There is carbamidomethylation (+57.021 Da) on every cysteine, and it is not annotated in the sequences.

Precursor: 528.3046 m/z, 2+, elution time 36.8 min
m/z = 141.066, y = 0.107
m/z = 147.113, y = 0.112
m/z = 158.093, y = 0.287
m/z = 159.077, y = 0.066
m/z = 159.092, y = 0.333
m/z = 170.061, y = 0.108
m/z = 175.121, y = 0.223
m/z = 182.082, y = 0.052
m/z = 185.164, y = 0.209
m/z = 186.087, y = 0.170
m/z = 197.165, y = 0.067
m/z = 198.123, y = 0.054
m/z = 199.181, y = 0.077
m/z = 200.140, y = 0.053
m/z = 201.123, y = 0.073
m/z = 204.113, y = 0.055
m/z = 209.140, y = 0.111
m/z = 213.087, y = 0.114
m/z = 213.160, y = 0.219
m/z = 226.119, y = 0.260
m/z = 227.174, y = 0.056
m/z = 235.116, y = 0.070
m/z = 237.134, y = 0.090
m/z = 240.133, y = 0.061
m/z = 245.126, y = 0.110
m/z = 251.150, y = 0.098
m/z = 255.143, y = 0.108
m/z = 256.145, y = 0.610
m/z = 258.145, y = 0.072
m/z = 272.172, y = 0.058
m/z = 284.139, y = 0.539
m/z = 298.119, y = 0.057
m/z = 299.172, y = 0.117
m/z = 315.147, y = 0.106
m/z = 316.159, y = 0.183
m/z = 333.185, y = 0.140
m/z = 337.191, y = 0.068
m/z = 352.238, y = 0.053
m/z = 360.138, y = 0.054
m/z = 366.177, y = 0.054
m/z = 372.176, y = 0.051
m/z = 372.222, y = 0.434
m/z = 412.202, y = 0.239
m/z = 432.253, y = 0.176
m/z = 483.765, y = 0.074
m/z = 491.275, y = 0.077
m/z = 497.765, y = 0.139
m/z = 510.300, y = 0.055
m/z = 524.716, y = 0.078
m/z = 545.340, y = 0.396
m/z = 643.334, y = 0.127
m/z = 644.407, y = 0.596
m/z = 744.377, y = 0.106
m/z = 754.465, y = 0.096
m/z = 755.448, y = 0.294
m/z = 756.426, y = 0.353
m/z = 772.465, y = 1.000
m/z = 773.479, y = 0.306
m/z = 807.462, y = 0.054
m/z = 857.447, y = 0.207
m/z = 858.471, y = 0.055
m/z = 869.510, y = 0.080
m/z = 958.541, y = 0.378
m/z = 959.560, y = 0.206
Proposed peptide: PWQVLVASR
Confidence in the match: 99%
Modified residues: none
Monoisotopic mass: 1054.5924 Da
Precursor mass error: +2.2 ppm
Share of listed intensity explained: 58%
Cleavages seen: 7 of 8
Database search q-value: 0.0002
Protein: Prostate-specific antigen (KLK3, P07288)
Residues: 37-45
Species: Homo sapiens
Peak assignments: y1+ 175.121; y3+ 333.185; y4+ 432.253; y5+ 545.340; y6+ 644.407; y7+ 772.465; y8+ 958.541; b2+ 284.139; b3+ 412.202; y1-NH3+ 158.093; y2-NH3+ 245.126; y3-NH3+ 316.159; y7-H2O+ 754.465; y7-NH3+ 755.448; a2+ 256.145; int(AS-H2O) 141.066; int(AS) 159.077; int(VL-CO) 185.164; int(VL) 213.160; int(VAS-H2O) 240.133; int(VAS) 258.145; int(WQ) 315.147; immonium W 159.092

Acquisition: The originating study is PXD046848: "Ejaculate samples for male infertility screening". The analysed material came from Homo sapiens. Experimental condition: material: seminal plasma; clinical group: healthy normozoospermic fertile. Proteolytic enzyme: trypsin. Acquired on Q Exactive HF.